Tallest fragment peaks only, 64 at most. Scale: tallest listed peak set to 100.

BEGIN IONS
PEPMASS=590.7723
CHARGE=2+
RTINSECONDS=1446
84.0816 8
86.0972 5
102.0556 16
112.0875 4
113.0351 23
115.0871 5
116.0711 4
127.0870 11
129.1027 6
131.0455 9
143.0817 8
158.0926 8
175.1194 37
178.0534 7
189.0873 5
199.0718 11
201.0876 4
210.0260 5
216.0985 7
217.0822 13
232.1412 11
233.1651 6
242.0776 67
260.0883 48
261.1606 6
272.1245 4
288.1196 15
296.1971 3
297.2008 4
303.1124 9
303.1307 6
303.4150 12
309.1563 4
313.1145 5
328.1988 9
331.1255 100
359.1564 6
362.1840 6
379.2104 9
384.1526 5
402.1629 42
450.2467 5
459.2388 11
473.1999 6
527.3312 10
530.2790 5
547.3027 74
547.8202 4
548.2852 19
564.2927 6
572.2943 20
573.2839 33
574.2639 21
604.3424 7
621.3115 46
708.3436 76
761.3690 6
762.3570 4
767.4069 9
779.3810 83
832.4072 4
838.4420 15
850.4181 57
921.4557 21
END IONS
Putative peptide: [Carbamyl]-SEAAASGNAFGR (prob. 90%)
PTMs: carbamylation on the N-terminus
Formula: C47H73N17O19
Calculated monoisotopic mass: 1179.5269 Da
Precursor mass error: +2.7 ppm
Share of listed intensity explained: 64%
Bonds covered: 11 of 11
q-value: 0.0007
Source protein: Alpha/beta hydrolase (NITINOP_0059, A0A0S4KKT2)
Residues: 184-195
Taxon: Candidatus Nitrospira
Measured neutral mass: 1179.530 Da
Residues the ladder does not order: none
Explained peaks: y1 175.1194, y2 232.1412, y3 379.2104, y4 450.2467, y5 564.2927, y6 621.3115, y7 708.3436, y8 779.3810, y9 850.4181, y10 921.4557, b1 131.0455, b2 260.0883, b3 331.1255, b4 402.1629, b5 473.1999, y1-NH3 158.0926, y3-NH3 362.1840, y8-H2O 761.3690, y8-NH3 762.3570, y9-H2O 832.4072, b2-H2O 242.0776, b3-H2O 313.1145, b4-H2O 384.1526, a3 303.1307, int. AA-CO 115.0871, int. AA 143.0817, int. EA 201.0876, int. ASG 216.0985, int. EAA 272.1245, imm. E 102.0556, imm. R-NH3 112.0875

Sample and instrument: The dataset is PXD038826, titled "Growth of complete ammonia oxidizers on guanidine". The sample was obtained from Candidatus Nitrospira inopinata. The proteins underwent trypsin digestion. Note that the data were acquired on Q Exactive HF with HCD fragmentation.